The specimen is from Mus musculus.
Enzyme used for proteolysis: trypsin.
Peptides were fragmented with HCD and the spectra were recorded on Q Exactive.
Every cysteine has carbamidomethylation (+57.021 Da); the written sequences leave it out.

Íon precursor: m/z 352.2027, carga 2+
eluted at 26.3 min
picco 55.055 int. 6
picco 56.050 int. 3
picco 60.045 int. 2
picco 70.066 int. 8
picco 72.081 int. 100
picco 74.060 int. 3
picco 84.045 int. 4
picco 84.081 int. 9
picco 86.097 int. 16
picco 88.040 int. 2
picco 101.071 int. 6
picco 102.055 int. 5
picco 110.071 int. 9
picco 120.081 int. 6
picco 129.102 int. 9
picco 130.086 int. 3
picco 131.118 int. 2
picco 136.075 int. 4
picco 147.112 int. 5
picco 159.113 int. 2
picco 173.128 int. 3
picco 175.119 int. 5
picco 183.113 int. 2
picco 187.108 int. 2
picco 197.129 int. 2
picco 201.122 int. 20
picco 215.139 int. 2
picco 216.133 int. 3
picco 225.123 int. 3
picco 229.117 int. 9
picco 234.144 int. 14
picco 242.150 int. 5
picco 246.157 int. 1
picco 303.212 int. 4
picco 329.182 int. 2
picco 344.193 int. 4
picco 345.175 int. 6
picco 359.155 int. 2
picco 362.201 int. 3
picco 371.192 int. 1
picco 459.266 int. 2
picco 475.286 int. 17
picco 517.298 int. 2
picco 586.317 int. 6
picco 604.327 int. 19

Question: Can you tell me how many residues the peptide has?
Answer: Its length is 7 residues.

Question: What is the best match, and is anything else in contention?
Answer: VSAEAVK
Estimated confidence: 95%
Other candidates: -

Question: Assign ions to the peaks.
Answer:
72.081 → Imm-V
604.327 → y6
129.102 → y1-H2O
84.081 → Imm-K-NH3
586.317 → y6-H2O
102.055 → Imm-E
147.112 → y1
84.045 → Imm-E-H2O
130.086 → y1-NH3
359.155 → internal SAEA
187.108 → b2
159.113 → a2
60.045 → Imm-S
517.298 → y5
371.192 → internal AEAV

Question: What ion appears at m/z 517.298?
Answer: The peak at m/z 517.298 comes from y5, that is, the last 5 residues (AEAVK), charge 1+.

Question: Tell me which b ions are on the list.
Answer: b2.

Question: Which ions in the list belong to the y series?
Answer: y1, y5 and y6.

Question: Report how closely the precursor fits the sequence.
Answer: By calculation the m/z is 352.2029, which means an error of -0.5 ppm.